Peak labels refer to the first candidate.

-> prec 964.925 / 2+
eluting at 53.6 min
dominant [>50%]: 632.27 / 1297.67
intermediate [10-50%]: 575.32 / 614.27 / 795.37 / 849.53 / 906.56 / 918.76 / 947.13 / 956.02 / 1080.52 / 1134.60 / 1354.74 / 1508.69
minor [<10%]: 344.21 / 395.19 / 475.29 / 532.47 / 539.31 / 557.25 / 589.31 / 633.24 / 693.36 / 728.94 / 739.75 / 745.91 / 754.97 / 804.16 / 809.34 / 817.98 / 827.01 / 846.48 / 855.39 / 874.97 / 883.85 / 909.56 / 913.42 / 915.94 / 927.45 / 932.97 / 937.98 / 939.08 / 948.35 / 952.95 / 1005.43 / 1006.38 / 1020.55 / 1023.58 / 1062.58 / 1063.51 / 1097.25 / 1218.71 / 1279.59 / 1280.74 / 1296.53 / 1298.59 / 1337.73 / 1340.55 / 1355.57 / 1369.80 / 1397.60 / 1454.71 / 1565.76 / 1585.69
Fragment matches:
- 575.32: y8
- 632.27: y9
- 795.37: y10
- 909.56: y11
- 1023.58: y13
- 1080.52: y14
- 1340.55: y16
- 1397.60: y17
- 1454.71: y18
- 1585.69: y19
- 344.21: b1
- 475.29: b2
- 532.47: b3
- 589.31: b4
- 849.53: b6
- 906.56: b7
- 1020.55: b9
- 1134.60: b10
- 1297.67: b11
- 1354.74: b12
- 1508.69: b14
- 1565.76: b15
- 557.25: y8-H2O
- 614.27: y9-H2O
- 1005.43: y13-H2O
- 1006.38: y13-NH3
- 1062.58: y14-H2O
- 1063.51: y14-NH3
- 1279.59: b11-H2O
- 1280.74: b11-NH3
- 1337.73: b12-NH3
- 956.02: precursor-H2O++
- 633.24: y9 isotope
- 1298.59: b11 isotope
- 1355.57: b12 isotope
Best match: [TMT6plex]-NMGGPYGGGNYGPGGSGGSG 99%
Modified residues: a TMT 6/10/11-plex tag on the N-terminus | Monoisotopic mass: 1927.8322 Da | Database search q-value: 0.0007 | Protein match: Heterogeneous nuclear ribonucleoproteins A2/B1 (HNRNPA2B1, P22626) | Residues: 326-345 | Protein's organism: Homo sapiens | Termini: one end was not made by the enzyme

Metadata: Sample source (organism): Homo sapiens. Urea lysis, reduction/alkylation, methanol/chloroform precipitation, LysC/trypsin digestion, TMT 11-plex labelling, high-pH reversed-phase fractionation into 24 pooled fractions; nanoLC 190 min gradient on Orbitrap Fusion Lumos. Sample conditions: run type: fraction series; strain: Jurkat; material: cells; health: T-cell acute lymphoblastic leukemia cell line; time: 4 hours; tmt channels: vehicle (DMSO) x3, ALV1 1 µM, ALV2 1 µM; fraction: 13. The peptides result from digestion with trypsin. Data were collected with CID fragmentation on Orbitrap Fusion Lumos. Low-resolution MS/MS; allow 0.5 m/z on fragment masses.